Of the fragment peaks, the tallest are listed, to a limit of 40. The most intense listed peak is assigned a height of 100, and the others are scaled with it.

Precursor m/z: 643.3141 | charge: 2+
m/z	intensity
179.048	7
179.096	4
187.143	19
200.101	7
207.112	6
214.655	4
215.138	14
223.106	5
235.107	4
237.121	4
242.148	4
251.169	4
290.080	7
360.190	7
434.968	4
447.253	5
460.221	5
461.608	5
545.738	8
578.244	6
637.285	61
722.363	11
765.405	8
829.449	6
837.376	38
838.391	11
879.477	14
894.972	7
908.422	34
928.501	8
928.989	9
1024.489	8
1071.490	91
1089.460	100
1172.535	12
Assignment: ITYADAWNGFK
Confidence: near certain, 99%
PTMs: none
Elemental formula: C61H84N14O17
Calculated mass: 1284.6139 Da
Order taken from the database: A6-K11
Fragment assignments:
179.048	7	?
179.096	4	?
187.143	19	a2
200.101	7	?
207.112	6	int. YA-CO
214.655	4	?
215.138	14	b2
223.106	5	?
235.107	4	int. YA
237.121	4	?
242.148	4	?
251.169	4	?
290.080	7	?
360.190	7	b3-H2O
434.968	4	?
447.253	5	?
460.221	5	?
461.608	5	?
545.738	8	?
578.244	6	?
637.285	61	?
722.363	11	y6
765.405	8	?
829.449	6	?
837.376	38	y7
838.391	11	?
879.477	14	?
894.972	7	?
908.422	34	y8
928.501	8	?
928.989	9	?
1024.489	8	?
1071.490	91	y9
1089.460	100	?
1172.535	12	y10

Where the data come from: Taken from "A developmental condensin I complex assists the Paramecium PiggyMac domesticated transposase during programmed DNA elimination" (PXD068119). Source species: Paramecium tetraurelia. The enzyme used for digestion was trypsin. MS used: timsTOF Pro 2.